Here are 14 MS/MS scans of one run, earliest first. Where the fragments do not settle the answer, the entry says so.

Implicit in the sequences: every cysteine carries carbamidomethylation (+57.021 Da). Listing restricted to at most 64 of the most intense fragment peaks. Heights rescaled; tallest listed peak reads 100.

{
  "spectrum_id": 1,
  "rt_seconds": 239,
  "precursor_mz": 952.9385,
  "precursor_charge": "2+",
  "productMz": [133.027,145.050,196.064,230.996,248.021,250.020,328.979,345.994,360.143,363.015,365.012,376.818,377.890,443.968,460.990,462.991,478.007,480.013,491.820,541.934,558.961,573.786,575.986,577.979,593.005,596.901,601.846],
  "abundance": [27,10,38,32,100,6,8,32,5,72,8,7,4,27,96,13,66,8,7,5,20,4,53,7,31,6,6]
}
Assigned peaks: no ion series assigned
Leading candidate: unassigned

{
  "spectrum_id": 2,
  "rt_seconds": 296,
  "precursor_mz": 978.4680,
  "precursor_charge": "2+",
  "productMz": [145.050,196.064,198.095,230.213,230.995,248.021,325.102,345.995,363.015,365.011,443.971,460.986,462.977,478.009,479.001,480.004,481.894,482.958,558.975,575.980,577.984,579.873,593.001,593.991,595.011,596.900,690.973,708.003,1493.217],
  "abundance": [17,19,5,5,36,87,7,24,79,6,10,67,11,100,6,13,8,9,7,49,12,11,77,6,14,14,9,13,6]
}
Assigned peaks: no ion series assigned
Leading candidate: none found

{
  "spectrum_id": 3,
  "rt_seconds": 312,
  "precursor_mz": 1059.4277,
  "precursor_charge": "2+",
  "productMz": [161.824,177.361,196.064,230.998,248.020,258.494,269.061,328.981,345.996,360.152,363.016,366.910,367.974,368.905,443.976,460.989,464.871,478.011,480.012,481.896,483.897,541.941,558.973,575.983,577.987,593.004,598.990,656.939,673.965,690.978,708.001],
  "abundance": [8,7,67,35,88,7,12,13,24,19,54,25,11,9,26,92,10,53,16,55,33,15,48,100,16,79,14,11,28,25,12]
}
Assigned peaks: no ion series assigned
Leading candidate: unassigned

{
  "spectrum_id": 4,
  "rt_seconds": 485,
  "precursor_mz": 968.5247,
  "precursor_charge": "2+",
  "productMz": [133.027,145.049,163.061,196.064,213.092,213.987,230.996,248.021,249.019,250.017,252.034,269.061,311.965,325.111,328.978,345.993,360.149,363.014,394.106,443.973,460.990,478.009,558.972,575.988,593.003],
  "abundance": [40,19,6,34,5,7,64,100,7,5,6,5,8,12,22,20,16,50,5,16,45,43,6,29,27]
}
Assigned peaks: no ion series assigned
Leading candidate: no peptide assigned

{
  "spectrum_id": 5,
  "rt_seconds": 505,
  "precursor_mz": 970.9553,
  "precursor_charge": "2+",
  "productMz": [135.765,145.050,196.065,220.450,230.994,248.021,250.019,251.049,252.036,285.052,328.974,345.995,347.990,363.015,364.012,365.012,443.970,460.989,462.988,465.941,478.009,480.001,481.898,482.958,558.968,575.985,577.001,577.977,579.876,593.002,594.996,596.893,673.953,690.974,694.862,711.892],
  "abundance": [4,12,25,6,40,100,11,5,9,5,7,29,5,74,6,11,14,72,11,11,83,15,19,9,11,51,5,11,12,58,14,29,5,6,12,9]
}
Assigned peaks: no ion series assigned
Leading candidate: not identified

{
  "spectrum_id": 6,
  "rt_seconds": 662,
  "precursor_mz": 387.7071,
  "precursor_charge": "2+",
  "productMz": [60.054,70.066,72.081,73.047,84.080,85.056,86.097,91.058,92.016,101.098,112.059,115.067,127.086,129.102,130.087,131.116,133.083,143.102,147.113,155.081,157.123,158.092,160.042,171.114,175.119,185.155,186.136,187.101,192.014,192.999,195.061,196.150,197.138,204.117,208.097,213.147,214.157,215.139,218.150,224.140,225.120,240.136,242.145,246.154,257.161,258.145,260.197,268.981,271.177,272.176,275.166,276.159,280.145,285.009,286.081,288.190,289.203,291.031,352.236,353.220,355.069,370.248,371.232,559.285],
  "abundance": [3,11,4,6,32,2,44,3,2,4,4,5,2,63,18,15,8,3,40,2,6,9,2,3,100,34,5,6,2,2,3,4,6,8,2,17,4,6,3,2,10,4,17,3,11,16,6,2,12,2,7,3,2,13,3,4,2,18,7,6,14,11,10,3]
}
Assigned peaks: no ion series assigned
Leading candidate: unknown

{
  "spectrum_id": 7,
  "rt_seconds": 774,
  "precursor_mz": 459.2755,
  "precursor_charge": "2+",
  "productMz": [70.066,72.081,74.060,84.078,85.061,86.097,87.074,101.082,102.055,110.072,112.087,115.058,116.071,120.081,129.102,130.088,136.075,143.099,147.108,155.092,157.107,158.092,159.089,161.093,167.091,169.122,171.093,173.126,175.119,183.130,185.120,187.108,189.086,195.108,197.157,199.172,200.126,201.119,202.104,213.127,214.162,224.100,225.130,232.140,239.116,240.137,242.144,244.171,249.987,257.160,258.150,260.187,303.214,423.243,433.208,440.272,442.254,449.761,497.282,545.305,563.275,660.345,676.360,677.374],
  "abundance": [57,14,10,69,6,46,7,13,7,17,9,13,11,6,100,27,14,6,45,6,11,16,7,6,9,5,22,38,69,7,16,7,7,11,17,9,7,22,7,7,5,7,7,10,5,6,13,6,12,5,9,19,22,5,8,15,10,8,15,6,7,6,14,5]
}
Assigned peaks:
175.119  y1 +R
232.140  y2 +G
563.275  y5 +TTE
676.360  y6 +L
157.107  y1-H2O
158.092  y1-NH3
74.060  imm. T
86.097  imm. L/I
102.055  imm. E
112.087  imm. R-NH3
Leading candidate: KILTTEGR
Probability correct: 70%

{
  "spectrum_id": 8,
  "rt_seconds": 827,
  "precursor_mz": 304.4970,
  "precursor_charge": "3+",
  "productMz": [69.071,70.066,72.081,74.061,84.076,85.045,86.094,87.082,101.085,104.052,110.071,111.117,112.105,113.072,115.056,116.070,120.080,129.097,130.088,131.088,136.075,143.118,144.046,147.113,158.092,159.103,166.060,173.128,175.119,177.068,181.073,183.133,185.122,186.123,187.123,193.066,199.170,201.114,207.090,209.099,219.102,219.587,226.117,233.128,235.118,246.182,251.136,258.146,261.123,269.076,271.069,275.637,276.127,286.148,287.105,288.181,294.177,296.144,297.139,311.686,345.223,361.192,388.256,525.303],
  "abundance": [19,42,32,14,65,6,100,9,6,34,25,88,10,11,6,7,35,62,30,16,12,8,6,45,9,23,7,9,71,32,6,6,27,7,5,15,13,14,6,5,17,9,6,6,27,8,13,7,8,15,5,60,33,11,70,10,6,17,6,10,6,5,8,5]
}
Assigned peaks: no ion series assigned
Leading candidate: unknown

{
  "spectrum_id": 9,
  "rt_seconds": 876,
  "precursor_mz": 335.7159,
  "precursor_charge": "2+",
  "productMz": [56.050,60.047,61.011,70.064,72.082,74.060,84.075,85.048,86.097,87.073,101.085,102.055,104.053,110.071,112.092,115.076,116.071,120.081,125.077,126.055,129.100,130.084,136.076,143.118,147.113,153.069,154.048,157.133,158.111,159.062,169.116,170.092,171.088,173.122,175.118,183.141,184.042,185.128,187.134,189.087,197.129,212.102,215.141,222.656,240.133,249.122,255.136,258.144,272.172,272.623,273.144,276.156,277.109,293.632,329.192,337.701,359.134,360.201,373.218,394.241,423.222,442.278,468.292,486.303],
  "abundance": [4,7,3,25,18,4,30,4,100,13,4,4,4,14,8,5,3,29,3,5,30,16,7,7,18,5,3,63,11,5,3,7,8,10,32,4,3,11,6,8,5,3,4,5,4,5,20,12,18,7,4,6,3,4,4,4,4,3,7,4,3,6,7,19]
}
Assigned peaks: no ion series assigned
Leading candidate: none found

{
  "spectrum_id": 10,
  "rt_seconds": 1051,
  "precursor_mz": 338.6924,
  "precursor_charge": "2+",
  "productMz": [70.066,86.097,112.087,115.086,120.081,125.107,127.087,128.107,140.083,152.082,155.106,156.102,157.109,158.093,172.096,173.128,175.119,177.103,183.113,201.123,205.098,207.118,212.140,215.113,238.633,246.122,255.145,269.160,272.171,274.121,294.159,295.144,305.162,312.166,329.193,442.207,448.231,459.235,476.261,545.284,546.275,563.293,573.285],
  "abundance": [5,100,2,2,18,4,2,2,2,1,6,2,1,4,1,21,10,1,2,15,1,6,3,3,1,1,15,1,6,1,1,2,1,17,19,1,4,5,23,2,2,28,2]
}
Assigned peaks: no ion series assigned
Leading candidate: not identified

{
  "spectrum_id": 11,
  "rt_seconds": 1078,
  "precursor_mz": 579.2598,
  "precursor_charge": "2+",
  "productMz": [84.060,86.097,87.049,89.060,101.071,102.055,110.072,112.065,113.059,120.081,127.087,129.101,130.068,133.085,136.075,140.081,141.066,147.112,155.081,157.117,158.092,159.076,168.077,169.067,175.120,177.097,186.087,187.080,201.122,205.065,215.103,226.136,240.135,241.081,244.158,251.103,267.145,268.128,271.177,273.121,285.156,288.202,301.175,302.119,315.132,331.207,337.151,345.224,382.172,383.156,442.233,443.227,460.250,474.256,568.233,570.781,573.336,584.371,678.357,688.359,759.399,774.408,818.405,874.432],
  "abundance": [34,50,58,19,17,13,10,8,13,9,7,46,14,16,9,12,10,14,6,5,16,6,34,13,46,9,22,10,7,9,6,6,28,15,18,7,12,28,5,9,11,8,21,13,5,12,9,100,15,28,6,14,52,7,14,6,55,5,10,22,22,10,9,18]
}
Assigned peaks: no ion series assigned
Leading candidate: no confident match

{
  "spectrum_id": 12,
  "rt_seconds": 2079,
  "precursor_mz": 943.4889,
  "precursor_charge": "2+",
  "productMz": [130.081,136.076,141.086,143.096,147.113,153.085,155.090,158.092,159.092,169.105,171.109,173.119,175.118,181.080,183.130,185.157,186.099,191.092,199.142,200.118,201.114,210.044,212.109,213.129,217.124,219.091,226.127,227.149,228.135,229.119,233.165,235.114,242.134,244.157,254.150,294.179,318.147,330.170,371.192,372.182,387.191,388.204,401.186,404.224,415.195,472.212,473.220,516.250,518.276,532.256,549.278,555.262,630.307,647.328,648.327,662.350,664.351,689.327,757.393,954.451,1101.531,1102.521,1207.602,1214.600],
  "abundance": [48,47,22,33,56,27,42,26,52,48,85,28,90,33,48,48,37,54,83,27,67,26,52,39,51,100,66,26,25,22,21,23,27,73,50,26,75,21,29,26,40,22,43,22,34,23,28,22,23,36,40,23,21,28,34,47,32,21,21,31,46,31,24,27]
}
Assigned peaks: no ion series assigned
Leading candidate: no peptide assigned

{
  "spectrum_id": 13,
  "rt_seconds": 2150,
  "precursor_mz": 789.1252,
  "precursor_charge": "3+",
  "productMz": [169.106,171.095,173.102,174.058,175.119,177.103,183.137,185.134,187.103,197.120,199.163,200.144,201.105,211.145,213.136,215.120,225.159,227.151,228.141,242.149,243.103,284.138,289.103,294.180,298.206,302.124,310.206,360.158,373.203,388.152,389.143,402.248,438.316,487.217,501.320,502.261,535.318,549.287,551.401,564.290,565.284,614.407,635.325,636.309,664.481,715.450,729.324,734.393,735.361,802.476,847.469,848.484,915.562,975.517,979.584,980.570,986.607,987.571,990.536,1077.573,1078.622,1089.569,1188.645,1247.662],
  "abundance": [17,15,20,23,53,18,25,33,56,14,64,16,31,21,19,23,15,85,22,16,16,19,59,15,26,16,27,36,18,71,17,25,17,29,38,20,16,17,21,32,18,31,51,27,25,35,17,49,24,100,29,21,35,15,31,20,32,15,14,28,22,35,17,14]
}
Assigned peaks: no ion series assigned
Leading candidate: no confident match

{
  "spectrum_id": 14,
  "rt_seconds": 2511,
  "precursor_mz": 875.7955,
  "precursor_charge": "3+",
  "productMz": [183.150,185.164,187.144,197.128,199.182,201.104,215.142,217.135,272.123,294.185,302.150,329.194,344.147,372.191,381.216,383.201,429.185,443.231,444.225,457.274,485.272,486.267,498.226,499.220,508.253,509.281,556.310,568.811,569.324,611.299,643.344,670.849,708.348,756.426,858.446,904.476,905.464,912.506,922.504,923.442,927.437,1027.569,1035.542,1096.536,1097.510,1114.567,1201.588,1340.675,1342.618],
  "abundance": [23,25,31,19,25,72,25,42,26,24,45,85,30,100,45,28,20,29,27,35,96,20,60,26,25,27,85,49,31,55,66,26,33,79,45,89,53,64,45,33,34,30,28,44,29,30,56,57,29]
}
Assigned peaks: no ion series assigned
Leading candidate: no peptide assigned

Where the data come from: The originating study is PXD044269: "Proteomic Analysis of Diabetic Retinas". Sample: Mus musculus. Recorded for this sample: strain: C57BL/6J; material: retina; extract: global proteome (no glycan enrichment). The proteins had been digested by trypsin. Run on LTQ Orbitrap Velos.